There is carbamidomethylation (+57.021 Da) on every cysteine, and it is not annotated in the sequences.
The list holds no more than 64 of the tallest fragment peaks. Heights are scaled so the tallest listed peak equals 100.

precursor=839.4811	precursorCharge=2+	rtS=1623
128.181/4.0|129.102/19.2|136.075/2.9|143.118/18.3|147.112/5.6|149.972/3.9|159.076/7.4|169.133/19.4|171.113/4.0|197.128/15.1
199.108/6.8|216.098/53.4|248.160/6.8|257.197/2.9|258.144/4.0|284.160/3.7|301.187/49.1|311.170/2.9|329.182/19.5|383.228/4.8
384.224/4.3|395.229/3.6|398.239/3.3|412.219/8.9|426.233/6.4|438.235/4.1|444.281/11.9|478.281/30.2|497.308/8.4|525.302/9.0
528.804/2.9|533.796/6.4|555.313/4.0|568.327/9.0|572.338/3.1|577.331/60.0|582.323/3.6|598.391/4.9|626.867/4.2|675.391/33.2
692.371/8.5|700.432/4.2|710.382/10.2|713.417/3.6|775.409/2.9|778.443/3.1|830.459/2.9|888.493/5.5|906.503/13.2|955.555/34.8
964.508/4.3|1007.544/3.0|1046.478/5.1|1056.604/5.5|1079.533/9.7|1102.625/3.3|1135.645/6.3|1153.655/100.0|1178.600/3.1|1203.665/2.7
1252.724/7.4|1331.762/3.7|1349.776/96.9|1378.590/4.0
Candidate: SAGIPVPTPSAKQPVTK, secure, 99%
Monoisotopic mass: 1676.9461 Da | Error: +0.9 ppm | Matched intensity: 83% | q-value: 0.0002 | Residues whose order the peaks leave open: S1-A2, P9-A11, P14-V15
Matched peaks:
- 147.112: y(1)
- 248.160: y(2)
- 444.281: y(4)
- 572.338: y(5)
- 700.432: y(6)
- 955.555: y(9)
- 478.281: y(9)++
- 1056.604: y(10)
- 528.804: y(10)++
- 1153.655: y(11)
- 577.331: y(11)++
- 1252.724: y(12)
- 626.867: y(12)++
- 1349.776: y(13)
- 675.391: y(13)++
- 159.076: b(2)
- 216.098: b(3)
- 329.182: b(4)
- 426.233: b(5)
- 525.302: b(6)
- 129.102: y(1)-H2O
- 555.313: y(5)-NH3
- 1135.645: y(11)-H2O
- 568.327: y(11)-H2O++
- 1331.762: y(13)-H2O
- 311.170: b(4)-H2O
- 301.187: a(4)
- 398.239: a(5)
- 497.308: a(6)
- 143.118: int GI-CO
- 169.133: int PV-CO
- 171.113: int GI
- 197.128: int PV
- 199.108: int PT
- 384.224: int PSAK
- 395.229: int PVPT
- 582.323: int PTPSAK

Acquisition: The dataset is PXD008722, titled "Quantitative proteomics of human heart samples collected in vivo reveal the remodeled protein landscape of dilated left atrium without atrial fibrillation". Organism: Homo sapiens. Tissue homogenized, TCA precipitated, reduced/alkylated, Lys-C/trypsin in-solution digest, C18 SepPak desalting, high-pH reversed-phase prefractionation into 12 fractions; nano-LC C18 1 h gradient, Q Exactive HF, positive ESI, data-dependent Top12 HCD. Recorded for this sample: material: right atrium biopsy; clinical group: mitral valve regurgitation; fraction: 6. The digestion used trypsin. The method of fragmentation was HCD.